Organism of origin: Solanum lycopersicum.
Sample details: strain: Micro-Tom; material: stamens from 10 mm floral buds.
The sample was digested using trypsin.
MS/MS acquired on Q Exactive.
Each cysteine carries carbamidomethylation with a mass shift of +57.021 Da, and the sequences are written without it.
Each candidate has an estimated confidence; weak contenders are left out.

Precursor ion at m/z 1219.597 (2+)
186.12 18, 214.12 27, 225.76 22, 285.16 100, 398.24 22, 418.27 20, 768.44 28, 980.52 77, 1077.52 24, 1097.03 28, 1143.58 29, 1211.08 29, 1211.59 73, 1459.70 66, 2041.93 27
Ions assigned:
285.16  b3
980.52  y9
1211.59  parent-NH3++ 13C
1459.70  y13
1143.58  y10
1211.08  parent-NH3++
768.44  y7
1097.03  b20++
214.12  b2
1077.52  y19++
398.24  b4
418.27  y4
186.12  a2
Proposed peptides:
  NVAIWGNHSSTQYPDVNHATVK [90%]
Modified residues: none | Elemental formula: C107H160N32O34 | Monoisotopic mass: 2437.1775 Da | Matched intensity: 92% | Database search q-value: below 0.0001 | From protein: Malate dehydrogenase (cMDH, Q645N0) | Residues: 183-204 | Residues the ladder does not order: N1-V2, W5-S9, S10-Q12, P14-D15, V16-H18, A19-T20, V21-K22